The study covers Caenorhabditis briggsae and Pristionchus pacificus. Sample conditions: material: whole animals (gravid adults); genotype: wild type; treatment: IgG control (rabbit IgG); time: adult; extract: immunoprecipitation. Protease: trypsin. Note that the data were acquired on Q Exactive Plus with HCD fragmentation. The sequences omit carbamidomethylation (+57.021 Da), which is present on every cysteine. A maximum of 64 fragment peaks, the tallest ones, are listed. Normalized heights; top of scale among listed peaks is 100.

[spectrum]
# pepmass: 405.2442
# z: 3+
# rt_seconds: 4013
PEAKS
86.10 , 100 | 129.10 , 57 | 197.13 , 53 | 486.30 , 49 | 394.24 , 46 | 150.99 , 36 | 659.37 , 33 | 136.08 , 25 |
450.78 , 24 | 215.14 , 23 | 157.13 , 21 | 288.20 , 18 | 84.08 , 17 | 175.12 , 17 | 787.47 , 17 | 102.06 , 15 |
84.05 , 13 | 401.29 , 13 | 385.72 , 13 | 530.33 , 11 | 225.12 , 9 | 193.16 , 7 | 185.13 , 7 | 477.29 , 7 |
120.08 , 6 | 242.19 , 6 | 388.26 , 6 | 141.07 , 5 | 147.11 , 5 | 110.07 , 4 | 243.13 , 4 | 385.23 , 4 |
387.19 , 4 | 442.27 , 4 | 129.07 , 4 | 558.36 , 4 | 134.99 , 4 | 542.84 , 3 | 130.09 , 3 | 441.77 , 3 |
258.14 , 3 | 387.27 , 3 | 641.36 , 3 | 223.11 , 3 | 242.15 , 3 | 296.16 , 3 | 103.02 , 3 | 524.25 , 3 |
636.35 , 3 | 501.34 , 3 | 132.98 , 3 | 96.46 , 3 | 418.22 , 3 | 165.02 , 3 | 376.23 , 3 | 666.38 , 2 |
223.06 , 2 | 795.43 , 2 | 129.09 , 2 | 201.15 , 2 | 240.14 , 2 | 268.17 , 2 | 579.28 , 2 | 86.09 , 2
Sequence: ELALKEELIR [high, 99%]
Mods: none
Monoisotopic mass: 1212.7078 Da
Bond coverage: 9 of 9
Observed mass: 1212.711 Da
Residues whose order the peaks leave open: none
Annotation: {"y1": 175.12, "y2": 288.20, "y3": 401.29, "y3^2": 201.15, "y4": 530.33, "y5": 659.37, "y6": 787.47, "y6^2": 394.24, "y7^2": 450.78, "y8^2": 486.30, "y9^2": 542.84, "b2": 243.13, "y5-H2O": 641.36, "y6-H2O^2": 385.23, "y6-NH3^2": 385.72, "y7-H2O^2": 441.77, "y8-H2O^2": 477.29, "b2-H2O": 225.12, "b3-H2O": 296.16, "b7-H2O": 795.43, "a1": 102.06, "a2": 215.14, "int LA-CO": 157.13, "int LA": 185.13, "int KE-H2O": 240.14, "int LK": 242.19, "int KE": 258.14, "int KEE": 387.19, "imm. E-H2O": 84.05, "imm. K-NH3": 84.08, "imm. L/I": 86.10}